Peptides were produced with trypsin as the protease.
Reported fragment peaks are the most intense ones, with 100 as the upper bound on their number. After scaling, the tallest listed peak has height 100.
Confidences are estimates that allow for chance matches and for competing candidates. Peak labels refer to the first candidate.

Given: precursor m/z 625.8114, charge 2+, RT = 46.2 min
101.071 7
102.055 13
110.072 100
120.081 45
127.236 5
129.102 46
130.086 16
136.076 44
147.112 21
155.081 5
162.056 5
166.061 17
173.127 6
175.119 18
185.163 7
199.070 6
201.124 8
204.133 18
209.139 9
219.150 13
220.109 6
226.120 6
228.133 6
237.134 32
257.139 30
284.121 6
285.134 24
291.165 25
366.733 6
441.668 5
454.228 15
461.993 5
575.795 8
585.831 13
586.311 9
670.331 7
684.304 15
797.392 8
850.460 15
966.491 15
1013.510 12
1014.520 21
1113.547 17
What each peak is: 110.072: imm(H); 120.081: imm(F); 129.102: y1-H2O; 130.086: y1-NH3; 136.076: imm(Y); 147.112: y1; 204.133: y2; 228.133: internal LN; 257.139: a2; 285.134: b2; 291.165: y3; 454.228: y4; 684.304: b6; 797.392: b7; 966.491: y9; 1113.547: y10
Matches: {"HFGDLNLYSGK": 0.99}
Modified residues: none
Elemental formula: C57H83N15O17
Precursor neutral mass: 1249.608 Da